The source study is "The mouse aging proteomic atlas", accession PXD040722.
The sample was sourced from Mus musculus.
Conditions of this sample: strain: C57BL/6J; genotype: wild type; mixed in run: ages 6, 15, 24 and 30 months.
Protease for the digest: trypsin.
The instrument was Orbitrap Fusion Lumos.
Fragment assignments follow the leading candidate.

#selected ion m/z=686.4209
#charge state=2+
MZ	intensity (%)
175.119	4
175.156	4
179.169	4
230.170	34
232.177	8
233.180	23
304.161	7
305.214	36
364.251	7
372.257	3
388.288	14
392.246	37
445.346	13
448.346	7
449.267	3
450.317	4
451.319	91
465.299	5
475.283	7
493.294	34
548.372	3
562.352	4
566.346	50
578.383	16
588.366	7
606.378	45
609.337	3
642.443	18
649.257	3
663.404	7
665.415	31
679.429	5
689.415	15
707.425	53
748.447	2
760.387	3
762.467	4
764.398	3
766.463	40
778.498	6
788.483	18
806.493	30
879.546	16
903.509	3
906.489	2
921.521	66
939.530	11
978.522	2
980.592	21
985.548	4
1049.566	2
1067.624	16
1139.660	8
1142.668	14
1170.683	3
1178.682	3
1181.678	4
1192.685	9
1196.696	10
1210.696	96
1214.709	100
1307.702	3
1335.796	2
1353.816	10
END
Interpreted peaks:
y1	451.319
y2	566.346
y3	665.415
y4	766.463
y5	879.546
y6	980.592
b1	392.246
b2	493.294
b3	606.378
b4	707.425
b5	806.493
b6	921.521
y4-18	748.447
b2-18	475.283
b3-18	588.366
b4-18	689.415
b5-18	788.483
b6-18	903.509
a1	364.251
a2	465.299
a3	578.383
a4	679.429
a5	778.498
cleaved tag	305.214
Possible sequences:
* [TMTpro]-STLTVDK[TMTpro] (0.99)
PTMs: a TMTpro tag on the N-terminus and a TMTpro tag on K7 | Formula: C48[13C]14H108N10[15N]4O19 | Mass error: +0.5 ppm | Cleavages seen: 6 of 6 | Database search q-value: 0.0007